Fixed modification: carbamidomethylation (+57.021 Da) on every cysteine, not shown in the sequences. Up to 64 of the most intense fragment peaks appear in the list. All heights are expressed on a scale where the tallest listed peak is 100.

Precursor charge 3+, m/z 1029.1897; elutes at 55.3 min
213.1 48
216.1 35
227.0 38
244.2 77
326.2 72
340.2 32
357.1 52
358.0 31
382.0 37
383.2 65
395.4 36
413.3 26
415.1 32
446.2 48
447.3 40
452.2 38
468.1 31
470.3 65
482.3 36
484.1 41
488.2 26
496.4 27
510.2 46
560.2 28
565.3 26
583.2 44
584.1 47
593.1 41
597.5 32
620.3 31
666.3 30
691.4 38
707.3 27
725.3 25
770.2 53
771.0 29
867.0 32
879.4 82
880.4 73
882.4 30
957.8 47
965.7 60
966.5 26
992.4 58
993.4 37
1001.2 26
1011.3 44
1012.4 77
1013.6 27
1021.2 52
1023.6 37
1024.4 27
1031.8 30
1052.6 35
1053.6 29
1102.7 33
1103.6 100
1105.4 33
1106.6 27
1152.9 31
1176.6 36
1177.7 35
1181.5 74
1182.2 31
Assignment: QSPSPIDGVTSSPEIGEDIAIIGMAGRYPK
ID confidence: high, 90%
PTMs: none; Calculated monoisotopic mass: 3084.5438 Da; Share of listed intensity explained: 27%; Cleavages seen: 12 of 29; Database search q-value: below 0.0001; Source protein: Polyketide synthase PksM (pksM, P40872); Location: 378-407; Species: Bacillus subtilis; Neutral mass: 3084.547 Da
Ions assigned: y2 (244.2), y5 (620.3), y6 (691.4), y8 (879.4), y9 (992.4), y10 (1105.4), y11 (1176.6), y18++ (965.7), y20++ (1052.6), y22++ (1152.9), y23++ (1181.5), b2 (216.1), b7 (725.3), b7-H2O (707.3), y9 isotope (993.4), y10 isotope (1106.6)

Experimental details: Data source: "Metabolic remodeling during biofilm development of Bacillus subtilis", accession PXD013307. Source species: Bacillus subtilis subsp. subtilis NCIB 3610 = ATCC 6051 = DSM 10. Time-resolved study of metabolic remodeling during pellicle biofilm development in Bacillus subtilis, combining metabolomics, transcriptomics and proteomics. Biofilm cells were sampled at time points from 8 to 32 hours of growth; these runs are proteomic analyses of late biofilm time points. Sample details: strain: NCIB 3610; material: pellicle biofilm cells; time: 28 h. The protease here was trypsin. The fragments were produced by HCD. Fragment m/z values are accurate only to about 0.5.